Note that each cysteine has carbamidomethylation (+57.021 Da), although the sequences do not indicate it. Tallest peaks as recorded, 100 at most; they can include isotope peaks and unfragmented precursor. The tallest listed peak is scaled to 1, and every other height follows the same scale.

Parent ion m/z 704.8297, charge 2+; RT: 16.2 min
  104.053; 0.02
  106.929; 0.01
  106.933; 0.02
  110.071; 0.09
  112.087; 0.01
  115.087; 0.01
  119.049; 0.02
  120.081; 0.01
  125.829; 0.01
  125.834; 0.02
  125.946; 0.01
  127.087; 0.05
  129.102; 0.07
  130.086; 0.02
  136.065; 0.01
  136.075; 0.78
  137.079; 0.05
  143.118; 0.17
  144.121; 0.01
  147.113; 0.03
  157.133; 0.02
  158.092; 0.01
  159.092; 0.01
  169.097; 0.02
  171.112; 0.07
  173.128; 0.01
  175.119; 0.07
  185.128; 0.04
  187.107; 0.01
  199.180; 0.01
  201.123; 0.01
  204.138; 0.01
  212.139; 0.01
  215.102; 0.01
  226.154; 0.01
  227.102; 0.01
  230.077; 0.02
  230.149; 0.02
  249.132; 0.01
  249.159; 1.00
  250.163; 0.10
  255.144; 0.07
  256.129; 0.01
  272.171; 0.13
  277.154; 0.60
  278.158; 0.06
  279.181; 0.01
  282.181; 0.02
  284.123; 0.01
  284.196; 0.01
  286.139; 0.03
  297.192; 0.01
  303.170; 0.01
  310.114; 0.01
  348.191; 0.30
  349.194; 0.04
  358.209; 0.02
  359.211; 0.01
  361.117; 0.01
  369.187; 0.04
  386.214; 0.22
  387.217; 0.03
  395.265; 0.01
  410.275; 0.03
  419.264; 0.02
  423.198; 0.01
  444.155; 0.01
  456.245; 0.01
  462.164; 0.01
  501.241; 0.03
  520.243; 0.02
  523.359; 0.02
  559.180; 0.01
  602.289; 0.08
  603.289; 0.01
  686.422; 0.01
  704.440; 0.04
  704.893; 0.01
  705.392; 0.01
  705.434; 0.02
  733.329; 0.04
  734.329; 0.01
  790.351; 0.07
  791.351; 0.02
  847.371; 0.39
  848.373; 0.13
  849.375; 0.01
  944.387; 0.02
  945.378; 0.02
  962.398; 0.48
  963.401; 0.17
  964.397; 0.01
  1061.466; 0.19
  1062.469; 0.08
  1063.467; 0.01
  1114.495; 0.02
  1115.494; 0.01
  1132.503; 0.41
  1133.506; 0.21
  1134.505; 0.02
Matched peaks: y1 (175.119), y2 (272.171), y3 (386.214), y4 (501.241), y5 (602.289), y6 (733.329), y7 (790.351), y8 (847.371), y9 (962.398), y10 (1061.466), y11 (1132.503), b2 (277.154), b3 (348.191), y1-17 (158.092), y2-17 (255.144), y3-17 (369.187), y9-18 (944.387), y9-17 (945.378), y11-18 (1114.495), a2 (249.159), internal-AV-28 (143.118), internal-IA-28 (157.133), internal-AV (171.112), internal-IA (185.128), internal-VD-28 (187.107), internal-VD (215.102), internal-DN (230.077), internal-IAV (284.196), internal-AVD (286.139), internal-DGGM (361.117), internal-MTDN (462.164), immonium M (104.053), immonium R-17 (112.087), immonium Y (136.075), immonium Y M+1 (137.079), internal-AV-28 M+1 (144.121), a2 M+1 (250.163), b2 M+1 (278.158), b3 M+1 (349.194), y3 M+1 (387.217), y5 M+1 (603.289), y6 M+1 (734.329), y7 M+1 (791.351), y8 M+1 (848.373), y8 M+2 (849.375), y9 M+1 (963.401), y9 M+2 (964.397), y10 M+1 (1062.469), y10 M+2 (1063.467), y11-18 M+1 (1115.494), y11 M+1 (1133.506), y11 M+2 (1134.505)
Best candidate: YIAVDGGMTDNPR
P(correct): 0.99
Elemental formula: C59H93N17O21S; Cleavages seen: 11 of 12; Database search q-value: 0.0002; Neutral mass: 1407.645 Da; Order not fixed by the main ion series: Y1-I2

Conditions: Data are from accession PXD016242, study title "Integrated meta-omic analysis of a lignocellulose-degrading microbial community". Recorded for this sample: organism: SEM1b microbial consortium (Ruminiclostridium thermocellum, Coprothermobacter proteolyticus, Methanothermobacter thermautotrophicus and others); material: cells from culture; medium: spruce cellulose medium; time: 13 h. Enzyme used for proteolysis: trypsin. Acquisition details: instrument Q Exactive, fragmentation HCD.